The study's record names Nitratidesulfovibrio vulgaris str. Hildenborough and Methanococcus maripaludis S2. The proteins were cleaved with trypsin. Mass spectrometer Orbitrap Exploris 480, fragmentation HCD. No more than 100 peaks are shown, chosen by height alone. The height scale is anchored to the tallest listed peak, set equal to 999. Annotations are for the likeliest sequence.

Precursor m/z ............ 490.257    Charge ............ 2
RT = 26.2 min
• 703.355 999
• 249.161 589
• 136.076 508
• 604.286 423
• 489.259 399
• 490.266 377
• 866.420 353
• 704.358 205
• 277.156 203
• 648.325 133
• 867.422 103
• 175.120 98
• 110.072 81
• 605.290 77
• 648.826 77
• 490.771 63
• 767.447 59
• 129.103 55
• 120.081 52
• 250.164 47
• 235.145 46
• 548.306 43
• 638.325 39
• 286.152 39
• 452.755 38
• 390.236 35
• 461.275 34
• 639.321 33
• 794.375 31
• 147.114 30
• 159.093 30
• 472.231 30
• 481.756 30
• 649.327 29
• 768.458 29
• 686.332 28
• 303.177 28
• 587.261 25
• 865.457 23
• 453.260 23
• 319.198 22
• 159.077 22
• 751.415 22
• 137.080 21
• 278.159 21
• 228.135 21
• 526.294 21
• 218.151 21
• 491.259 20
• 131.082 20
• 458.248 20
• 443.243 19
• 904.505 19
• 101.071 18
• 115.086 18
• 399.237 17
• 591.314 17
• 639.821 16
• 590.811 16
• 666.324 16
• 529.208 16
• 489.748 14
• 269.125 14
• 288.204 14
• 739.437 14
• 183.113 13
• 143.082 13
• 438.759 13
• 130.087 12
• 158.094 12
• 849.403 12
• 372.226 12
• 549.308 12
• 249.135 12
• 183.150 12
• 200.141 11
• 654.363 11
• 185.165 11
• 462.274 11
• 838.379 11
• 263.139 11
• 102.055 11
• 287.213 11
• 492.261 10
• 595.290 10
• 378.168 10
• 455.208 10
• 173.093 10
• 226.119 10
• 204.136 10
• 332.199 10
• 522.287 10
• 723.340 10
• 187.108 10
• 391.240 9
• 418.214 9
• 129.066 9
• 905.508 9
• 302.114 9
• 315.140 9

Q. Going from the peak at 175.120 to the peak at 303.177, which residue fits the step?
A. The gap is 128.057, which matches glutamine (Q), residue mass 128.059.

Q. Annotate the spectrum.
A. 175.120 -> y1 +R; 303.177 -> y2 +Q; 604.286 -> y4 +DW; 703.355 -> y5 +V; 866.420 -> y6 +Y; 277.156 -> b2 +LY; 158.094 -> y1-NH3; 286.152 -> y2-NH3; 472.231 -> y3-NH3; 587.261 -> y4-NH3; 686.332 -> y5-NH3; 249.161 -> a2; 235.145 -> internal YV-CO; 263.139 -> internal YV; 302.114 -> internal DW; 378.168 -> internal YVD; 101.071 -> Imm-Q; 136.076 -> Imm-Y; 159.093 -> Imm-W; 137.080 -> Imm-Y isotope; 250.164 -> a2 isotope; 278.159 -> b2 isotope; 605.290 -> y4 isotope; 704.358 -> y5 isotope; 867.422 -> y6 isotope

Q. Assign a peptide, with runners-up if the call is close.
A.
#1 LYVDWQR | firm

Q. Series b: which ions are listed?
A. b2.

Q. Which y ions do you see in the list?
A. y1, y2, y4, y5 and y6.